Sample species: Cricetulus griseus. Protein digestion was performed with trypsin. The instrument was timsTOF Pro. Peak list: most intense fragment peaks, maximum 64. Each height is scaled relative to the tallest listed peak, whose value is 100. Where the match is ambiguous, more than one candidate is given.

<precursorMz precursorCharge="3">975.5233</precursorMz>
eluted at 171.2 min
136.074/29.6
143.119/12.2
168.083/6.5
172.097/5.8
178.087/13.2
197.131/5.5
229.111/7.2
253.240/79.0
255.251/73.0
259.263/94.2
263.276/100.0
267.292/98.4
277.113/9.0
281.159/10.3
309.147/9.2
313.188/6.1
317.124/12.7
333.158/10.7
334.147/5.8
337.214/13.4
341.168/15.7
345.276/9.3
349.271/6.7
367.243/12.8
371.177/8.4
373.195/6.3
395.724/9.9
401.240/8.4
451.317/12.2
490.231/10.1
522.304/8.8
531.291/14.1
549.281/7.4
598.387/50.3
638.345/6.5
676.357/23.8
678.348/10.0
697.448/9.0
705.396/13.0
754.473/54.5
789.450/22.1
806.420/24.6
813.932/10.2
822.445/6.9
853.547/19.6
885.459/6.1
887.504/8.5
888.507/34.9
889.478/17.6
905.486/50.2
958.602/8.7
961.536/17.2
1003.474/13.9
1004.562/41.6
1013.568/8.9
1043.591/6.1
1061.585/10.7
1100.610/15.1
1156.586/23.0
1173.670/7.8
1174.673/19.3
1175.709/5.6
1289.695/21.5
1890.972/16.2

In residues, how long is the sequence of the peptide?
22 amino acid residues.

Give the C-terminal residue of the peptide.
Lysine (K).

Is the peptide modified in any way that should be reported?
Yes, it has a TMTpro tag on the N-terminus, carbamidomethylation on C17 and a TMTpro tag on K22.

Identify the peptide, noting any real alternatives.
[+304.2071]-EDVGTVVGIDLGTTYSC[+57.0215]VGVFK[+304.2071] (0.99)

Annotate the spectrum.
imm Y 136.074 | y1 451.317 | b2 549.281 | y2 598.387 | y3 697.448 | y4 754.473 | b5 806.420 | y5 853.547 | b6 905.486 | b7 1004.562 | y6 1013.568 | b8 1061.585 | y7 1100.610 | b9 1174.673 | b10 1289.695

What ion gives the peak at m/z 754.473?
The peak at m/z 754.473 belongs to y4, i.e. the last 4 residues (GVFK), charge 1+.

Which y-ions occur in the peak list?
y1, y2, y3, y4, y5, y6 and y7.